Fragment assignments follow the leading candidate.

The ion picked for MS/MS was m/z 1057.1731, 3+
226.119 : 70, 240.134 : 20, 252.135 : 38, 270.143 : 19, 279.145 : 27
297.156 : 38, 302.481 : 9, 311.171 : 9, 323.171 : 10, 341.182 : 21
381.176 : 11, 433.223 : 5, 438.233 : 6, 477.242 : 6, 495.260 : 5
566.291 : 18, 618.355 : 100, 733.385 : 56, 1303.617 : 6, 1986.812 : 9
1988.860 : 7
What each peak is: 618.355 is y6, 733.385 is y7, 297.156 is b3, 495.260 is b5, 566.291 is b6, 279.145 is b3-H2O, 477.242 is b5-H2O, 226.119 is int(PQ), 240.134 is int(APA), 252.135 is int(PTA-H2O), 270.143 is int(PTA), 311.171 is int(APAA), 323.171 is int(PQP), 341.182 is int(TAPA), 438.233 is int(PTAPA)
Candidate: APQPTAPAAATESSSTEPWGRVEDDGTVSVR
Certainty: toss-up
Observed mass: 3168.497 Da

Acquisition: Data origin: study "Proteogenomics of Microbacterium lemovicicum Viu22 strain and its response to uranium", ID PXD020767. Sample from Microbacterium sp. LEw-1055. Experimental condition: strain: Viu22. Digestion was done with trypsin. The experiment used Q Exactive HF as its mass spectrometer.